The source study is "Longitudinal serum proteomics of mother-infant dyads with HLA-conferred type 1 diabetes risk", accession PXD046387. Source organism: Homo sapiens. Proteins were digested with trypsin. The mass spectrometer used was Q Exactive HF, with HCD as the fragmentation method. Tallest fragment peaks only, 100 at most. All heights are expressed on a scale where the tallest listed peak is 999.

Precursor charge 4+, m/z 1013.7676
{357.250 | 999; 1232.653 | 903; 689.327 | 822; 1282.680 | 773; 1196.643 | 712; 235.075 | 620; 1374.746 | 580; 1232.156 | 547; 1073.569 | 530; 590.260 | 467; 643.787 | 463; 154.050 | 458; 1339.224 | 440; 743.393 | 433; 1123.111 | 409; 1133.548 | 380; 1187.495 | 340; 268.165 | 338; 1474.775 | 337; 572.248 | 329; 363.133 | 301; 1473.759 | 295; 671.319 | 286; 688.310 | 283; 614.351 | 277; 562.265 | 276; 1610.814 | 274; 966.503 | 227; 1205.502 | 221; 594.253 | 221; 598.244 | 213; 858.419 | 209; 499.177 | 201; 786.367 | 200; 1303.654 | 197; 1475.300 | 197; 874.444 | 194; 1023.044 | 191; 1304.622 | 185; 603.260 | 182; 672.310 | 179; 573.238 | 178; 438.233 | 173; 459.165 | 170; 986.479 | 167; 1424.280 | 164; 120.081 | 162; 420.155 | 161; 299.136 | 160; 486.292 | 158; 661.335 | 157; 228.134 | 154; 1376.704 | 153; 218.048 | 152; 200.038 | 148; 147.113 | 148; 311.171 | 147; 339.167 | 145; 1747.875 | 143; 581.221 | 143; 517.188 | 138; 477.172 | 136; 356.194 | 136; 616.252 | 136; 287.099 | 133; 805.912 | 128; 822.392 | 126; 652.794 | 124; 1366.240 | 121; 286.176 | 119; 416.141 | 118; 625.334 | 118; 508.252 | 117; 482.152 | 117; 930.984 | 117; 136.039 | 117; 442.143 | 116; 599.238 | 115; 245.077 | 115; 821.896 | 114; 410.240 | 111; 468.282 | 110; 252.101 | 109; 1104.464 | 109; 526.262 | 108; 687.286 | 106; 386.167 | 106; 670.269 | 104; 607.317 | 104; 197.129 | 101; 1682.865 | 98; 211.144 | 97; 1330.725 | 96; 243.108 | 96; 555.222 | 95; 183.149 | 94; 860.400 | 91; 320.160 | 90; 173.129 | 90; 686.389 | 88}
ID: SM(ox)QGGLVGNDETVALTAFVTIALHHGLAVFQDEGAEPLK 99%
Mods: oxidation on M2 | Chemical formula: C179H283N47O58S | Mass error: +1.3 ppm | Neutral mass: 4051.041 Da | Stretches of unproven order: S1-M2, G8-N9, D10-E11, G26-L27, A28-V29, G34-A35, P37-L38
Assigned peaks:
120.081: Imm-F
147.113: y1
183.149: int PL-CO
211.144: int PL
228.134: int GGL
235.075: b2
243.108: int QGG
245.077: int DE
268.165: int ALT-H2O
286.176: int ALT
287.099: int GND
299.136: b3-CH4SO
320.160: int TAF
356.194: int QGGL
357.250: y3
363.133: b3
386.167: int VGND
416.141: int GNDE
420.155: b4
459.165: b5-H2O
468.282: y4-H2O
477.172: b5
486.292: y4
526.262: b6-CH4SO
562.265: a6
572.248: b6-H2O
573.238: b6-NH3
590.260: b6
614.351: y6
625.334: b7-CH4SO
661.335: a7
671.319: b7-H2O
689.327: b7
743.393: y7
805.912: y15^2
858.419: y8
860.400: b9
874.444: y16^2
930.984: y17^2
966.503: y18^2
986.479: y9
1023.044: y19^2
1073.569: y20^2
1104.464: b11
1123.111: y21^2
1133.548: y10
1187.495: b12-H2O
1196.643: y22^2
1205.502: b12
1232.156: y23^2
1232.653: y23^2 isotope
1282.680: y24^2
1303.654: y12
1339.224: y25^2
1374.746: y26^2
1424.280: y27^2
1473.759: y14
1610.814: y15
1747.875: y16